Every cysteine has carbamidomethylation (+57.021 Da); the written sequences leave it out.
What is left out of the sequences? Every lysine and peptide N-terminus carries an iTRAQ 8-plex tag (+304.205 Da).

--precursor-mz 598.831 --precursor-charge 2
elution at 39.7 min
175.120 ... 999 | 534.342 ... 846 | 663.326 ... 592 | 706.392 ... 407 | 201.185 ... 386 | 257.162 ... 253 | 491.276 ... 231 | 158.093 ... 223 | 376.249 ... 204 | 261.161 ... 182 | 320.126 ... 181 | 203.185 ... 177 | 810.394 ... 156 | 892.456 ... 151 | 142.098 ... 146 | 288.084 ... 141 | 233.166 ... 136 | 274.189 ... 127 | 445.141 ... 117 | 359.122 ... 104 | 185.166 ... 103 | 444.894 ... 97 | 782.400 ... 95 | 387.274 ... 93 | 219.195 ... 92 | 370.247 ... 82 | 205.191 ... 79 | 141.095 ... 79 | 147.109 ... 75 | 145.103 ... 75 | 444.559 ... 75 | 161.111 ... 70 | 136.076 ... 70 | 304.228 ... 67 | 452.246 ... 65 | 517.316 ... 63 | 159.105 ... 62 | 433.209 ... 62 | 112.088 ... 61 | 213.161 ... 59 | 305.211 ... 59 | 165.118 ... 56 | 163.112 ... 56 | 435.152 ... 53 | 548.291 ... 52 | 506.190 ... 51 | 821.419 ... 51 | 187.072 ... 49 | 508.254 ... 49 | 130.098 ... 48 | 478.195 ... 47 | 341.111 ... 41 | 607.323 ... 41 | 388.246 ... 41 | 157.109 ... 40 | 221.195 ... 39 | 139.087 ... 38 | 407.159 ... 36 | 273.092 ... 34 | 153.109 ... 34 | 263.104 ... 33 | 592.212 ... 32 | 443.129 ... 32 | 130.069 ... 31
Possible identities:
  ADGDFLVR	very high, 99%
Modifications: only the fixed ones
Chemical formula: C46[13C]7H85N14[15N]O16
Intensity explained: 66%
Backbone bonds with an ion: 6 of 7
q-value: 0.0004
Measured neutral mass: 1195.647 Da
Order taken from the database: G3-D4
Peaks accounted for:
175.120 ... 999 "y1" | 534.342 ... 846 "y4" | 663.326 ... 592 "b4" | 706.392 ... 407 "y6" | 201.185 ... 386 "n/a" | 257.162 ... 253 "y2-NH3" | 491.276 ... 231 "b2" | 158.093 ... 223 "y1-NH3" | 376.249 ... 204 "b1" | 261.161 ... 182 "int. FL" | 320.126 ... 181 "int. GDF" | 203.185 ... 177 "n/a" | 810.394 ... 156 "b5" | 892.456 ... 151 "n/a" | 142.098 ... 146 "n/a" | 288.084 ... 141 "int. DGD" | 233.166 ... 136 "int. FL-CO" | 274.189 ... 127 "y2" | 445.141 ... 117 "n/a" | 359.122 ... 104 "n/a" | 185.166 ... 103 "int. LV-CO" | 444.894 ... 97 "n/a" | 782.400 ... 95 "a5" | 387.274 ... 93 "y3" | 219.195 ... 92 "n/a" | 370.247 ... 82 "y3-NH3" | 205.191 ... 79 "n/a" | 141.095 ... 79 "n/a" | 147.109 ... 75 "n/a" | 145.103 ... 75 "n/a" | 444.559 ... 75 "n/a" | 161.111 ... 70 "n/a" | 136.076 ... 70 "n/a" | 304.228 ... 67 "n/a" | 452.246 ... 65 "n/a" | 517.316 ... 63 "y4-NH3" | 159.105 ... 62 "n/a" | 433.209 ... 62 "int. GDFL" | 112.088 ... 61 "R-NH3 immonium" | 213.161 ... 59 "int. LV" | 305.211 ... 59 "cleaved tag" | 165.118 ... 56 "n/a" | 163.112 ... 56 "n/a" | 435.152 ... 53 "int. DGDF" | 548.291 ... 52 "n/a" | 506.190 ... 51 "n/a" | 821.419 ... 51 "y7" | 187.072 ... 49 "n/a" | 508.254 ... 49 "n/a" | 130.098 ... 48 "n/a" | 478.195 ... 47 "n/a" | 341.111 ... 41 "n/a" | 607.323 ... 41 "n/a" | 388.246 ... 41 "n/a" | 157.109 ... 40 "y1-H2O" | 221.195 ... 39 "n/a" | 139.087 ... 38 "n/a" | 407.159 ... 36 "n/a" | 273.092 ... 34 "n/a" | 153.109 ... 34 "n/a" | 263.104 ... 33 "int. DF" | 592.212 ... 32 "n/a" | 443.129 ... 32 "n/a" | 130.069 ... 31 "n/a"

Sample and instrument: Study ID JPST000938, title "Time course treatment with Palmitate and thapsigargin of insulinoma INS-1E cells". The sample was sourced from Rattus rattus. Proteins were subjected to digestion with trypsin. The mass spectrometer used was LTQ Orbitrap Velos, with HCD as the fragmentation method.